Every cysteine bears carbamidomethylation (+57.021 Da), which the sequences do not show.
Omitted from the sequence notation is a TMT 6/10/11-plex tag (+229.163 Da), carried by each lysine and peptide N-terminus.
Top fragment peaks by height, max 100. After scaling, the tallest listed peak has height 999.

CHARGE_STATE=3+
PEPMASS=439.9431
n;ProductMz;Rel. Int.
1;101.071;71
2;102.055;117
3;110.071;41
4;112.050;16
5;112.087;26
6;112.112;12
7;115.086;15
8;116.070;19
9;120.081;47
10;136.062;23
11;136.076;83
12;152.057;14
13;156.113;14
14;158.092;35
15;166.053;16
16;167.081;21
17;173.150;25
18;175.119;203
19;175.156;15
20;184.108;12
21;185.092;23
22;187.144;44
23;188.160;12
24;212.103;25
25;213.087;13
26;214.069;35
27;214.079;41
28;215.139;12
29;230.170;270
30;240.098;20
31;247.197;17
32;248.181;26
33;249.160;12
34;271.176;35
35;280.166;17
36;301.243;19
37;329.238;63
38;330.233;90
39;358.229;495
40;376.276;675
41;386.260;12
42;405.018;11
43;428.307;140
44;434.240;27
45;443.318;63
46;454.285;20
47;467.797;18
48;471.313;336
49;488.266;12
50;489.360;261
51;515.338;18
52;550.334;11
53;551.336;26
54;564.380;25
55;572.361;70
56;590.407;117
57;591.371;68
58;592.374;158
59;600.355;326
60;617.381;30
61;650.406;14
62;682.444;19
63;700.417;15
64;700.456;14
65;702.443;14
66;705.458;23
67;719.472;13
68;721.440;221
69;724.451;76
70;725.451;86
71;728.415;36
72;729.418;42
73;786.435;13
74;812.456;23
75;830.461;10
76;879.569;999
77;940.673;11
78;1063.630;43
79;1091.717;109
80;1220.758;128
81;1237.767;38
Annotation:
376.28 → y1
489.36 → y2
590.41 → y3
358.23 → b1
471.31 → b2
600.36 → b3
728.42 → b4
700.46 → y4-H2O
454.29 → b2-NH3
330.23 → a1
443.32 → a2
572.36 → a3
700.42 → a4
101.07 → Imm-Q
102.06 → Imm-E
230.17 → cleaved tag
Call: QLEQTLK
Confidence: 0.98
Other candidates: none close
Theoretical neutral mass: 1316.8069 Da
Error: +0.4 ppm
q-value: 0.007
Protein match: Arfaptin-1 (ARFIP1, P53367)
Protein positions: 347-353
Protein's organism: Homo sapiens
Measured neutral mass: 1316.807 Da

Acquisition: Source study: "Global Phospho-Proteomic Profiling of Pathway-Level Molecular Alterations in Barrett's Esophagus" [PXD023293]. The sample analysed here came from Homo sapiens. Recorded for this sample: material: esophageal biopsy; multiplexed: Barrett's esophagus, paired adjacent normal and non-Barrett's control biopsies. The proteins underwent trypsin digestion. For these measurements the instrument was Q Exactive HF-X. Fragments with a clear isotope pattern were recalculated as singly charged ions.